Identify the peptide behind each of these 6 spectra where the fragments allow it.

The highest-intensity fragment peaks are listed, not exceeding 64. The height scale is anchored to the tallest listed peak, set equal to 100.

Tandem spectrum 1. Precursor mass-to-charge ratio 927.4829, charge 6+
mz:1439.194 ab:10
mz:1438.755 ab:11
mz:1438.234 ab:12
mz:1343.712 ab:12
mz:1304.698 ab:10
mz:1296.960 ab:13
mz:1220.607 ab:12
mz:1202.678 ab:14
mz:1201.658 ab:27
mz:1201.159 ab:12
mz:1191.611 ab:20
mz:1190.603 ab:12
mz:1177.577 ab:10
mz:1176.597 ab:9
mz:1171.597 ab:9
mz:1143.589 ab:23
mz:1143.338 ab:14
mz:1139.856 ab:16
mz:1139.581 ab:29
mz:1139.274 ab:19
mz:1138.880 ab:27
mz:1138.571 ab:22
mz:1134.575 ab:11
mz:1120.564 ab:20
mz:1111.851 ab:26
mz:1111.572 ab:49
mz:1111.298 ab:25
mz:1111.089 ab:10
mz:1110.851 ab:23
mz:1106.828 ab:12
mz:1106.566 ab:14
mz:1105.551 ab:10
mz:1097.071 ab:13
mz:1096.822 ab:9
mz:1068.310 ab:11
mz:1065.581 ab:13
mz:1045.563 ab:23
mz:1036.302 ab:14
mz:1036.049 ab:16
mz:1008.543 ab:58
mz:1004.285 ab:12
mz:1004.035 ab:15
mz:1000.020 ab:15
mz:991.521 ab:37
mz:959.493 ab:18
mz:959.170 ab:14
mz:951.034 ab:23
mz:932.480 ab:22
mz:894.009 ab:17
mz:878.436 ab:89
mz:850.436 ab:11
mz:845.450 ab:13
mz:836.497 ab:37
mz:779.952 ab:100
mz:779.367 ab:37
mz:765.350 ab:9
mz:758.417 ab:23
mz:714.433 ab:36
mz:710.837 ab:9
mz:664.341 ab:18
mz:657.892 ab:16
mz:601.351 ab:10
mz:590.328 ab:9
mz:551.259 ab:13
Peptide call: unknown

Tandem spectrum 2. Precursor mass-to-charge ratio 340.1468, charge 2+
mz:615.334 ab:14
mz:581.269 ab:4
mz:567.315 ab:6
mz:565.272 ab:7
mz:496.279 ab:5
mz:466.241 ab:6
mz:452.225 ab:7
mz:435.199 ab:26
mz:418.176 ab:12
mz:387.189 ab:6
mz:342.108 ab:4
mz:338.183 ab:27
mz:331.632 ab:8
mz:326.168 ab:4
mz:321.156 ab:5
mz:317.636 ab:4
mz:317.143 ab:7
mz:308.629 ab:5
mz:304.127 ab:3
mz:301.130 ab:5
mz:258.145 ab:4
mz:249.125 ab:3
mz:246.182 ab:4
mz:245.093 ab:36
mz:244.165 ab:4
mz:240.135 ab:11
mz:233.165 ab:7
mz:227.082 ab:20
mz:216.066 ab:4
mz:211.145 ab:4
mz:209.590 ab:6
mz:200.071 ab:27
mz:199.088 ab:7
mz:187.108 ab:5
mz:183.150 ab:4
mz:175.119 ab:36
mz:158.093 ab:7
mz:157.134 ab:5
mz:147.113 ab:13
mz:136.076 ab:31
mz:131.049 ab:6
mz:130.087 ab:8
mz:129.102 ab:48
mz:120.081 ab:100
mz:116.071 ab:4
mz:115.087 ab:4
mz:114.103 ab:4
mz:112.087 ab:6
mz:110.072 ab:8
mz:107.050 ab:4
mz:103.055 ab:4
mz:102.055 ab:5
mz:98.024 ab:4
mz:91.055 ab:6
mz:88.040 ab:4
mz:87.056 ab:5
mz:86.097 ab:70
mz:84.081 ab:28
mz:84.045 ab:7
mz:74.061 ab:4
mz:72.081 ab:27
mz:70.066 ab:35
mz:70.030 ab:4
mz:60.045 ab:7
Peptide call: no peptide assigned

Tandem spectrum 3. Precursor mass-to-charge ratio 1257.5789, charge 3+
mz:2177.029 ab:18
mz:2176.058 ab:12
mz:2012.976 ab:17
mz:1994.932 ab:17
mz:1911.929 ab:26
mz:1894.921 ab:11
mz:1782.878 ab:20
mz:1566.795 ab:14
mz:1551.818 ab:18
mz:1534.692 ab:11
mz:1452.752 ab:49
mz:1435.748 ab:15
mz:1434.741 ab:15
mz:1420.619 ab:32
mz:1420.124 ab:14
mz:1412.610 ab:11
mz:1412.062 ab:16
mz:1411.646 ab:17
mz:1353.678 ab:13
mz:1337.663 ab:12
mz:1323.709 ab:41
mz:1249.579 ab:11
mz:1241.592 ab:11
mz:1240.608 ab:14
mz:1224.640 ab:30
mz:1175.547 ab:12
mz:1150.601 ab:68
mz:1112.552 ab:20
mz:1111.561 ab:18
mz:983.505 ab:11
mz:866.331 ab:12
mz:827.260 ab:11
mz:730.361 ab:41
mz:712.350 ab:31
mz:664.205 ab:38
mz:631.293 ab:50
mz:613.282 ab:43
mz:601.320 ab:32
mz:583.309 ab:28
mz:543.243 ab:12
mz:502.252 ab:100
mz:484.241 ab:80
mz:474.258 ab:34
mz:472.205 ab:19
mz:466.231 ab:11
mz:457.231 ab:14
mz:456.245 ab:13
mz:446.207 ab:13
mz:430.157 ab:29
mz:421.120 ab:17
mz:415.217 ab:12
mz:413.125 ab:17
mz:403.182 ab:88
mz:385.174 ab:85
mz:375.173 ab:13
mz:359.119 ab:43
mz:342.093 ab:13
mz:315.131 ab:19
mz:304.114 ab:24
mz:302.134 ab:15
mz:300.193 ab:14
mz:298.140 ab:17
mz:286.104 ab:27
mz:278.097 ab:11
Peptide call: no confident match

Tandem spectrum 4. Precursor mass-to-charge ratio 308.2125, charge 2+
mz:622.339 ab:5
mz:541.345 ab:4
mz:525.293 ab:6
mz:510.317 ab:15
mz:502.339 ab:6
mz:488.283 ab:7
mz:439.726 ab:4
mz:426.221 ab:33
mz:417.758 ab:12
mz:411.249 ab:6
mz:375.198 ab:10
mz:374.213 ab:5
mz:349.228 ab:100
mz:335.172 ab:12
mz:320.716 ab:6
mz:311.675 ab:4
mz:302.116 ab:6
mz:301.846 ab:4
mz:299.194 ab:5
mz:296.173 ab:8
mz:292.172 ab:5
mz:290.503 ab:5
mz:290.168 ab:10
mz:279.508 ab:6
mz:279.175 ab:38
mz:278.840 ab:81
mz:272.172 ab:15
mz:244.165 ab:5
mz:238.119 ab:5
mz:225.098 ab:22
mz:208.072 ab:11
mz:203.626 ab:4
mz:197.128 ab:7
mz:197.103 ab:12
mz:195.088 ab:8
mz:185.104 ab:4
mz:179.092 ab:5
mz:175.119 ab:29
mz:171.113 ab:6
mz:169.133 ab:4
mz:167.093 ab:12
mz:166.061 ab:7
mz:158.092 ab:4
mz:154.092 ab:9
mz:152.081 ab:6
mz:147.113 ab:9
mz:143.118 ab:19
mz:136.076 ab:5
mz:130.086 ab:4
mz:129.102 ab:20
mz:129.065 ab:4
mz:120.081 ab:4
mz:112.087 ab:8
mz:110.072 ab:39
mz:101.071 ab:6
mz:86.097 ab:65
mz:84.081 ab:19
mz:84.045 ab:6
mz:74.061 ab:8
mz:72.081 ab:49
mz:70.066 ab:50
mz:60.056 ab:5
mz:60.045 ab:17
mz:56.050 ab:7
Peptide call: unknown

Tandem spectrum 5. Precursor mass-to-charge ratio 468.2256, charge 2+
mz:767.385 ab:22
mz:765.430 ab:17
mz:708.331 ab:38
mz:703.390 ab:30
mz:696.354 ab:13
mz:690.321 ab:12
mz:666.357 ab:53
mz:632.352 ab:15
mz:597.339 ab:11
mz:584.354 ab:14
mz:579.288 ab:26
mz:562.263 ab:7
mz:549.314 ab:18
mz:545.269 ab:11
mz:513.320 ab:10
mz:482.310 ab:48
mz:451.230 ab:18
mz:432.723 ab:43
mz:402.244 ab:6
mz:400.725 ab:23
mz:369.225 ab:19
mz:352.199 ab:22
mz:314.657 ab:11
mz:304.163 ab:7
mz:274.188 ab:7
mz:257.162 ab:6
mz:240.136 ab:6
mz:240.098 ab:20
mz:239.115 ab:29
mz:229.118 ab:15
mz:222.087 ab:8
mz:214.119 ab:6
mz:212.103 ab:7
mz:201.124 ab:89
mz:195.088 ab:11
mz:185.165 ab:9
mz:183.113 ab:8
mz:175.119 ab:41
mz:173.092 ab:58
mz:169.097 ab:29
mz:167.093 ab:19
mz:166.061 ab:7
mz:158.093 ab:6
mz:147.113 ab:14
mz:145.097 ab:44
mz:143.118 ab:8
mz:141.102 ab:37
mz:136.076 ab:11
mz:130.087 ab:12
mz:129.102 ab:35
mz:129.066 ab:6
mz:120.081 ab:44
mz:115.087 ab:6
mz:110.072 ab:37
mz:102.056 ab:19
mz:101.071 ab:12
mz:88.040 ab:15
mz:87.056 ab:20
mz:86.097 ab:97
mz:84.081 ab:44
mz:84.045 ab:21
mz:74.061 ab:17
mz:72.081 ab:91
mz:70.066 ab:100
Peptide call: unidentified

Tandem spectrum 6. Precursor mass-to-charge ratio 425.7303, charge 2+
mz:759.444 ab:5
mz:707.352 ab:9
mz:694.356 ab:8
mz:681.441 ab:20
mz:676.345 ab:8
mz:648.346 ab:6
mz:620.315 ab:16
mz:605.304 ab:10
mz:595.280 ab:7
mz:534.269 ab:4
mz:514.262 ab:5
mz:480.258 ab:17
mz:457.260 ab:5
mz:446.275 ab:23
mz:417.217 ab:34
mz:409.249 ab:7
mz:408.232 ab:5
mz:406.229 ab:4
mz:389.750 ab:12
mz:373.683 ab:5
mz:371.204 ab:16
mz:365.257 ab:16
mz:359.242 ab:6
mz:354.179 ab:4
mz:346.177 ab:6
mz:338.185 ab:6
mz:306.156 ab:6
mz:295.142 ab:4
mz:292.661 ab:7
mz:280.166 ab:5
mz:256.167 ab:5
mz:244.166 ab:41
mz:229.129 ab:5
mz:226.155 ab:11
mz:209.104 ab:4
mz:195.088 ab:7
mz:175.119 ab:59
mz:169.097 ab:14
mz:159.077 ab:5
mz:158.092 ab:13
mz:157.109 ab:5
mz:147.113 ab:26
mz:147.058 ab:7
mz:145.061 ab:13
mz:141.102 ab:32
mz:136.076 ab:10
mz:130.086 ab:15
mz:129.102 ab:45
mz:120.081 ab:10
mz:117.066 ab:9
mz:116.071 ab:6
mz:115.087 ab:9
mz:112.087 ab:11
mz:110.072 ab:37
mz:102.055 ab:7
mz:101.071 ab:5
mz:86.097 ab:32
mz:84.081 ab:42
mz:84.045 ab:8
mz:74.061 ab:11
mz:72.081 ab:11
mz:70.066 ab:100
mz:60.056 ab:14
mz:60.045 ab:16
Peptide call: RVDYAAR - 80%
Matched peaks:
y1	175.119
prec-NH3^2+	417.217
y4	480.258
b3	371.204
y1-NH3	158.092
imm R-NH3	112.087
imm V	72.081
imm Y	136.076
b5	605.304
b6	676.345
y6	694.356
y5	595.280
a6	648.346
y2-NH3	229.129
y1-H2O	157.109
b4	534.269
b3-NH3	354.179

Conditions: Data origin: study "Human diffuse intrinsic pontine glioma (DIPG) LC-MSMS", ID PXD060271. Source species: Homo sapiens. The sample: material: cells; extract: anti-Flag immunoprecipitation. Proteins were proteolysed with trypsin. Tandem mass spectra were obtained on Q Exactive HF by means of HCD fragmentation.